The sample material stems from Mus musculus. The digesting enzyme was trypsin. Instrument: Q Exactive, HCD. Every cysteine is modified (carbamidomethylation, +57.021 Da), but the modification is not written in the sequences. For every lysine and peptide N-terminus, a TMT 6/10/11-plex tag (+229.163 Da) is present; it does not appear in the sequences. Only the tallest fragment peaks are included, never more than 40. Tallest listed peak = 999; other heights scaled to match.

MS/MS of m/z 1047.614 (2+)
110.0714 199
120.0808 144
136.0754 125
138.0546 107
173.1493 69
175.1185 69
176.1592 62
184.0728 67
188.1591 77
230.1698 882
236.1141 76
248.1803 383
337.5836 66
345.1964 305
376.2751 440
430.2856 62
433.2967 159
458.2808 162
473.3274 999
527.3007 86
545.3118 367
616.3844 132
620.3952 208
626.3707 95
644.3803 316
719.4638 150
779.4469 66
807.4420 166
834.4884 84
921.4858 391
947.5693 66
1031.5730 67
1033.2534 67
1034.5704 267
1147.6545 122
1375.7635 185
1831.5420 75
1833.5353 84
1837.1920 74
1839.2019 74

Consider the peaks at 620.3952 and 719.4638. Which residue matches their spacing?
It works out to 99.0686, which fits valine (V) (residue mass 99.0684).

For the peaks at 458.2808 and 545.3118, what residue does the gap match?
The difference is 87.0310, which corresponds to serine (S), residue mass 87.0320.

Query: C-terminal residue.
K, that is, lysine.

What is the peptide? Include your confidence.
DLSVYNLLLDVFPK [0.99]

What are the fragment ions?
  120.08 Imm-F
  136.08 Imm-Y
  230.17 whole tag
  345.20 b1
  376.28 y1
  430.29 a2
  458.28 b2
  473.33 y2
  527.30 b3-H2O
  545.31 b3
  616.38 a4
  620.40 y3
  626.37 b4-H2O
  644.38 b4
  719.46 y4
  779.45 a5
  807.44 b5
  834.49 y5
  921.49 b6
  947.57 y6
  1034.57 b7
  1147.65 b8
  1375.76 b10

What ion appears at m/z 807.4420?
The ion at m/z 807.4420 is b5, corresponding to the first 5 residues (DLSVY), charge 1+.

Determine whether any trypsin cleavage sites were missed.
None were missed.